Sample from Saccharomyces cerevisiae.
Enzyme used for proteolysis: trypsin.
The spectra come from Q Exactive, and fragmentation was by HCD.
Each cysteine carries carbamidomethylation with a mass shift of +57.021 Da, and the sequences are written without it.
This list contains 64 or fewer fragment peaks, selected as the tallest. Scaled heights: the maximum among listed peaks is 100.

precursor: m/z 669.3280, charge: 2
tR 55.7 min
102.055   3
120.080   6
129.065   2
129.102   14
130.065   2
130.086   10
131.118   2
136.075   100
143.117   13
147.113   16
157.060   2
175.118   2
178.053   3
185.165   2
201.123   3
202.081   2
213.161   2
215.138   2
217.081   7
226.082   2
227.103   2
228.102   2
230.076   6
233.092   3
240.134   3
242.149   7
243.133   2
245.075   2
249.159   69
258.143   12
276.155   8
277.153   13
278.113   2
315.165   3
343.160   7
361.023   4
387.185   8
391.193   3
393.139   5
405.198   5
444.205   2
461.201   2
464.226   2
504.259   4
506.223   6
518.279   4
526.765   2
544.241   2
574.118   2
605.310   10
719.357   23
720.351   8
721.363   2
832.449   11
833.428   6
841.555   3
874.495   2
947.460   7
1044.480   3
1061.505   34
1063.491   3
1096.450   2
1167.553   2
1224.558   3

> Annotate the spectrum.
Imm-E at 102.06 | y1-H2O at 129.10 | y1-NH3 at 130.09 | Imm-Y at 136.08 | y1 at 147.11 | internal SL at 201.12 | internal NS at 202.08 | internal LE-CO at 215.14 | internal ND at 230.08 | internal LE at 243.13 | a2 at 249.16 | y2-H2O at 258.14 | y2 at 276.16 | b2 at 277.15 | internal YN at 278.11 | internal INS at 315.17 | internal NDI at 343.16 | y3-H2O at 387.19 | b3 at 391.19 | internal YND at 393.14 | y3 at 405.20 | internal NSLE at 444.21 | b4 at 506.22 | y4 at 518.28 | y5 at 605.31 | y6 at 719.36 | y7 at 832.45 | y8 at 947.46 | b9-H2O at 1044.48 | y9 at 1061.51 | y10 at 1224.56

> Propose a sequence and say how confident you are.
#1 LYNDINSLEEK (99%)

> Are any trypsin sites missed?
None were missed.